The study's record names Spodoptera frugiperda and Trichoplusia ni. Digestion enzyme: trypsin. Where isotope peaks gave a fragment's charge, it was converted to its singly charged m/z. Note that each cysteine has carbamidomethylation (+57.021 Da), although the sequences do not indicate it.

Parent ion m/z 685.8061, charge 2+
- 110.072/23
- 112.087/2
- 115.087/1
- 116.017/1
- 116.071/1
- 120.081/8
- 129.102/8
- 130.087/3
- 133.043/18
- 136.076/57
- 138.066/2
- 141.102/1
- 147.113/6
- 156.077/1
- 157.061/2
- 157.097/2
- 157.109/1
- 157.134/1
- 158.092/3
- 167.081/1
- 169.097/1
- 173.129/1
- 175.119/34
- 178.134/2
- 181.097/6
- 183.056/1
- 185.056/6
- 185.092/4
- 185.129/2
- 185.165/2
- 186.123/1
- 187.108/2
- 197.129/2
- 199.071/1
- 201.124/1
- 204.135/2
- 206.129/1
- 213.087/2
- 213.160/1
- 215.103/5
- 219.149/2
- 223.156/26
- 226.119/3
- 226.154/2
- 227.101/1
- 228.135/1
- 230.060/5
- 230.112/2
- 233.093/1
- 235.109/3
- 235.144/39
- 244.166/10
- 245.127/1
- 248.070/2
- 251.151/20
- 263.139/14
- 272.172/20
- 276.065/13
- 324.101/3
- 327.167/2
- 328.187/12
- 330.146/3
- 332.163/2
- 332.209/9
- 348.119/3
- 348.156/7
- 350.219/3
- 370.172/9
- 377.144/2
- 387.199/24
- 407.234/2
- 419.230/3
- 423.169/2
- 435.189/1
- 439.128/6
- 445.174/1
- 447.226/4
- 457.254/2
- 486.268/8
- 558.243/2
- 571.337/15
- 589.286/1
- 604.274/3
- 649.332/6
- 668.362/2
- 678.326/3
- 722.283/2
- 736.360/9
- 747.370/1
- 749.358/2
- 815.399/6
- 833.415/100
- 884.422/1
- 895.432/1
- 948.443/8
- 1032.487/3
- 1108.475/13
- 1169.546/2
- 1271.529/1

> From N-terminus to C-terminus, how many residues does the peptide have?
It contains 11 residues.

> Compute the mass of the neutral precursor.
1369.598 Da; that is (m/z − 1.00728) times 2.

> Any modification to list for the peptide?
Nope.

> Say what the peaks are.
112.087: Imm-R-NH3, 133.043: Imm-C(cam), 136.076: Imm-Y, 157.097: int PS-CO, 157.109: y1-H2O, 158.092: y1-NH3, 167.081: int PS-H2O, 175.119: y1, 185.092: int PS, 197.129: int VP, 213.087: int DP, 235.144: a2, 245.127: b2-H2O, 248.070: int CD-CO, 263.139: b2, 276.065: int CD, 324.101: int YC, 330.146: int PSY-H2O, 348.156: int PSY, 370.172: y3-NH3, 387.199: y3, 423.169: b3, 439.128: int YCD, 447.226: int PSYV, 486.268: y4, 649.332: y5, 722.283: b6, 736.360: y6, 815.399: y7-H2O, 833.415: y7, 948.443: y8, 1108.475: y9, 1271.529: y10

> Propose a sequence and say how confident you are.
VYCDPSYVPDR
Probability: 0.99

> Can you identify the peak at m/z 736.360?
The ion at m/z 736.360 is y6, corresponding to the last 6 residues (SYVPDR), charge 1+.

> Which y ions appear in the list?
y1, y3, y4, y5, y6, y7, y8, y9 and y10.

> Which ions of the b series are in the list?
b2, b3 and b6.